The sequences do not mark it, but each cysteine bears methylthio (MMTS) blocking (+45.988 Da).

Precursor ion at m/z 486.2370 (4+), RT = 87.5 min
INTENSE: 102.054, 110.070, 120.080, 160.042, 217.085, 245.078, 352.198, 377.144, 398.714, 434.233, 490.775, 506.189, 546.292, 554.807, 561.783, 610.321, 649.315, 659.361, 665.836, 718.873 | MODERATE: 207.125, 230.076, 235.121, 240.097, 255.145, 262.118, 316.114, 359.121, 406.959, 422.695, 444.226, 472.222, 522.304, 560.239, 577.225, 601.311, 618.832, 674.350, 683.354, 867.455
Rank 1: FNDEAQ[Deamidated]QQLAHHGLPHV 0.75; or FNDEAQQ[Deamidated]QLAHHGLPHV 0.15
Localization is not certain.
Protein match: Myoglobin-1 (myb-1, G3C8V8); Protein's organism: Heligmosomoides polygyrus
Fragment matches, assuming the first: {"120.080": "imm F", "352.198": "y3", "490.775": "y9^2", "610.321": "y11-17^2", "546.292": "y10-17^2", "434.233": "y8^2", "554.807": "y10^2", "102.054": "imm E", "506.189": "b4", "377.144": "b3", "398.714": "y7^2", "110.070": "imm H", "659.361": "y6", "718.873": "y13^2", "245.078": "DE internal", "577.225": "b5", "618.832": "y11^2", "522.304": "y5", "255.145": "y2", "262.118": "b2", "683.354": "y12^2", "235.121": "PH internal", "867.455": "y8", "316.114": "DEA internal", "207.125": "PH-28 internal", "230.076": "ND internal", "359.121": "NDE internal"}

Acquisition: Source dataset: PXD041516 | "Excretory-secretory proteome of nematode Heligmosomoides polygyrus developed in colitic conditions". Origin (species): Heligmosomoides polygyrus bakeri. Experimental condition: material: excretory-secretory products; time: L4 stage (6 days post infection). The protein sample was treated with trypsin for digestion. The measurements were made on LTQ Orbitrap Elite.